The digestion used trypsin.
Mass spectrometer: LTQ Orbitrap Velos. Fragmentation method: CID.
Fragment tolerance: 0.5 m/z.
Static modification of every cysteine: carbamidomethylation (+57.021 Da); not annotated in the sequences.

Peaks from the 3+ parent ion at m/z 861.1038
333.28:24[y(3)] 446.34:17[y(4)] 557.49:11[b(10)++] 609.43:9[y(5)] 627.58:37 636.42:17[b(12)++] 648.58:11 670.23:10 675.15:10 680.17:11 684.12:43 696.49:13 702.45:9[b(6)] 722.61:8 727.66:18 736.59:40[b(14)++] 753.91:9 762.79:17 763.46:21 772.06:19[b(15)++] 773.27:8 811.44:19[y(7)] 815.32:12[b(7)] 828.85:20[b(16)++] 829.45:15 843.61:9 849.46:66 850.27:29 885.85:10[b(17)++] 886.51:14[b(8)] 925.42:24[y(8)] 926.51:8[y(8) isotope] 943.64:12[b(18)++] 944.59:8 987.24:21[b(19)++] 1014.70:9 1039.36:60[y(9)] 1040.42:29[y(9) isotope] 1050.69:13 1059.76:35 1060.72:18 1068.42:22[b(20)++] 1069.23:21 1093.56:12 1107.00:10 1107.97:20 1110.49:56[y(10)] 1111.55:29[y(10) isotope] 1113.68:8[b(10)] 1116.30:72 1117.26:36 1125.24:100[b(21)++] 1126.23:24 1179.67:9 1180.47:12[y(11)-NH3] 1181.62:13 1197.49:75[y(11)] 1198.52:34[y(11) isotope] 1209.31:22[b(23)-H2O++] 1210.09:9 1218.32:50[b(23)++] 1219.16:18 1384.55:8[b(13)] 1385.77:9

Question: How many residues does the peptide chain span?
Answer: The peptide has 24 residues.

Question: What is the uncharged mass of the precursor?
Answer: Neutral mass = 3 × (m/z − 1.00728) = 2580.290 Da.

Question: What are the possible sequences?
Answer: ITTKEEIAQVASISANNDSYIGEK (prob. 0.99)

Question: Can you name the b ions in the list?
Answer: b6, b7, b8, b10, b12, b13, b14, b15, b16, b17, b18, b19, b20, b21 and b23.